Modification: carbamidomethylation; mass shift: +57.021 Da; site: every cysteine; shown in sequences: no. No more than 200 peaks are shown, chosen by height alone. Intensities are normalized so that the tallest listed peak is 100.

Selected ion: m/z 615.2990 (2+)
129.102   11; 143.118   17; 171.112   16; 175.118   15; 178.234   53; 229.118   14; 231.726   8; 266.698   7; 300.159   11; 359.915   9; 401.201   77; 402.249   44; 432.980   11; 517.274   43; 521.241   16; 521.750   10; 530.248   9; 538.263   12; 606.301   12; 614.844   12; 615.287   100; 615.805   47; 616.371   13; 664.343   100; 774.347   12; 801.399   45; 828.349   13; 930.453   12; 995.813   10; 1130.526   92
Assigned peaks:
m/z 175.118: y1
m/z 402.249: y3
m/z 517.274: y4
m/z 664.343: y5
m/z 801.399: y6
m/z 401.201: y6^2
m/z 930.453: y7
m/z 530.248: y8^2
m/z 1130.526: y9
m/z 171.112: b2
m/z 300.159: b3
m/z 828.349: b7
m/z 521.241: y8-H2O^2
m/z 143.118: a2
m/z 606.301: precursor-H2O^2
Ranking: {"VAEEHFN[Deamidated]NLR": "99%"}
PTMs: deamidation on N7 | Matched intensity: 61% | Backbone bonds with an ion: 8 of 9 | Protein: Vinculin (LOC113497872, A0A7E5VYM8) | Organism: Trichoplusia ni | Neutral mass: 1228.583 Da | Order not shown by the fragments: N8-L9

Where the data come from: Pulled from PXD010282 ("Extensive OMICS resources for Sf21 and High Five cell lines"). The study covers Spodoptera frugiperda and Trichoplusia ni. Sample conditions: strain: High Five; material: cells; extract: tryptic peptides, high pH reversed-phase prefractionated; method: MaxQuant Andromeda peak list, HCD FTMS. Proteins were cut into peptides with trypsin. Where isotope peaks gave a fragment's charge, it was converted to its singly charged m/z.